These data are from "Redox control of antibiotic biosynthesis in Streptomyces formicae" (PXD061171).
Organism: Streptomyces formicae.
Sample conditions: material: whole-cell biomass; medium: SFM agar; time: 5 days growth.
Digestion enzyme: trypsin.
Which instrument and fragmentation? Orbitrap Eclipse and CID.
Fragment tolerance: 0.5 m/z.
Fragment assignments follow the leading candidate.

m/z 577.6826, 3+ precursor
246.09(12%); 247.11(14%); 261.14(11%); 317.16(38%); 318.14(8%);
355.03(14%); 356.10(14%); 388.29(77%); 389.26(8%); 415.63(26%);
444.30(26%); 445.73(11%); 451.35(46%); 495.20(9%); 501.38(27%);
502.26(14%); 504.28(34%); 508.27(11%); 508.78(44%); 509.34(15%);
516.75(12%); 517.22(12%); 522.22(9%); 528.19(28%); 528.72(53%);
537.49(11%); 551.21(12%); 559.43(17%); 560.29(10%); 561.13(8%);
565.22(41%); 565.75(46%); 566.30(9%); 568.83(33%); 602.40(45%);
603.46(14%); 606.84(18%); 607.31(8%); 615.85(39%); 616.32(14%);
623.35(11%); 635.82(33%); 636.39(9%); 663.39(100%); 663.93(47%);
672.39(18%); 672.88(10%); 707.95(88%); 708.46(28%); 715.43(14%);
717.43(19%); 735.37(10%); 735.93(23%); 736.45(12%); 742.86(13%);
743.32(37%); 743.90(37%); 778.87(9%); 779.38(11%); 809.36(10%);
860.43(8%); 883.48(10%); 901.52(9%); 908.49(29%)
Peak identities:
246.09 → y2 +AR
317.16 → y3 +A
388.29 → y4 +A
501.38 → y5 +L
602.40 → y6 +T
715.43 → y7 +L
901.52 → y9 +GE
451.35 → y9++
717.43 → b4
508.78 → b7++ +LGE
565.75 → b8++ +L
615.85 → b9++ +T
672.39 → b10++ +L
707.95 → b11++ +A
743.90 → b12++ +A
663.39 → b10-H2O++
389.26 → y4 isotope
603.46 → y6 isotope
Hits: {"(tmtpro)-VIAELGELTLAAAR": "99%"}
Formula: C71[13C]7H136N18[15N]2O23 | Monoisotopic mass: 1730.0263 Da | Precursor error: -0.2 ppm | Backbone bonds with an ion: 8 of 13 | Residues the ladder does not order: V1-E4, G6-E7, A13-R14